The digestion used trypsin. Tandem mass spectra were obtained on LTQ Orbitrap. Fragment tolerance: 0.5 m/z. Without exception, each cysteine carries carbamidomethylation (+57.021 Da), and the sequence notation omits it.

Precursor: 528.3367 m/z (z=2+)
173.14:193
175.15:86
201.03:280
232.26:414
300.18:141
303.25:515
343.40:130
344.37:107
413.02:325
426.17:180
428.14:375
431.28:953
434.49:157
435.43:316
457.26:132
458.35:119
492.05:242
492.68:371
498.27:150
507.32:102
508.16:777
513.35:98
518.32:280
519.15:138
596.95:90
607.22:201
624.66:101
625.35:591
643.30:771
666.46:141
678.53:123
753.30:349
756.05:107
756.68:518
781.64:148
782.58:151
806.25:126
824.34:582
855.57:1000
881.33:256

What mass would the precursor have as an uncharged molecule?
By the relation M = (m/z − 1.00728) × 2, M is 1054.659 Da.

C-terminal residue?
R (arginine).

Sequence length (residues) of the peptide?
10 residues in total.

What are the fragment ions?
175.15: y1, 232.26: y2, 303.25: y3, 431.28: y4, 643.30: y6, 756.68: y7, 855.57: y8, 428.14: y8 2+, 201.03: b2, 300.18: b3, 625.35: b6, 753.30: b7, 824.34: b8, 881.33: b9, 607.22: b6-H2O, 173.14: a2, 413.02: b4 or y4-H2O

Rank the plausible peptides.
#1 TVVLLVQAGR [99%]